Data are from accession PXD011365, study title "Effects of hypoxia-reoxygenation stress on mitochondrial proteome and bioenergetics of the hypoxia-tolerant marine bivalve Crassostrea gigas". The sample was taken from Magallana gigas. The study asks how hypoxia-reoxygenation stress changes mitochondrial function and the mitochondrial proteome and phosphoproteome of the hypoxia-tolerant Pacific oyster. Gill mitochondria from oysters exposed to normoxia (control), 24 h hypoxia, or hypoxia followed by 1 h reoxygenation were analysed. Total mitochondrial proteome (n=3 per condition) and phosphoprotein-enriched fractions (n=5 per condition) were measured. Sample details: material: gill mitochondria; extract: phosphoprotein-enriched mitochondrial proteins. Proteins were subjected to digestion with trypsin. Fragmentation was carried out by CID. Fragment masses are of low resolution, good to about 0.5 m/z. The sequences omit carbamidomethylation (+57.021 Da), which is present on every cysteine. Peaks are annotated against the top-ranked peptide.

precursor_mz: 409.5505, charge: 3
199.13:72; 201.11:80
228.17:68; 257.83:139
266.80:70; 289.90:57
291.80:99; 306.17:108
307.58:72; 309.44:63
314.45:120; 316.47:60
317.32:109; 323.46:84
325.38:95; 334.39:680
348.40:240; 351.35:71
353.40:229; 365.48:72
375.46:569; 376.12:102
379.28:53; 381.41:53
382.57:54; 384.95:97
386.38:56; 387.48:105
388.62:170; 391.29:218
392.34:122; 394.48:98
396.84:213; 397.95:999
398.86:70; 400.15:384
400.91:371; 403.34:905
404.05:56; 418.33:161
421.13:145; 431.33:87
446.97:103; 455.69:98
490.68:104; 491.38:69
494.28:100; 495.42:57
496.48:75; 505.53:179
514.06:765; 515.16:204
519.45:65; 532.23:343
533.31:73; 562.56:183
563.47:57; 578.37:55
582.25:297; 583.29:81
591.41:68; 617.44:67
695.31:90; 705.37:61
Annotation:
mz,ion
317.32,y(3)
418.33,y(4)
532.23,y(5)
266.80,y(5)++
323.46,y(6)++
431.33,y(8)++
582.25,b(5)
291.80,b(5)++
695.31,b(6)
348.40,b(6)++
455.69,b(8)++
505.53,b(9)++
201.11,a(2) or y(2)-NH3
533.31,y(5) isotope
583.29,b(5) isotope
Leading candidate: DLHSEINTVAK
ID confidence: secure, 99%
Could also be: none found
Mods: none
Formula: C52H87N15O19
Precursor mass error: -0.5 ppm
Intensity explained: 19%
Backbone bonds with an ion: 6 of 10
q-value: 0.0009
Measured neutral mass: 1225.630 Da
Residues the ladder does not order: D1-H3, S4-E5, A10-K11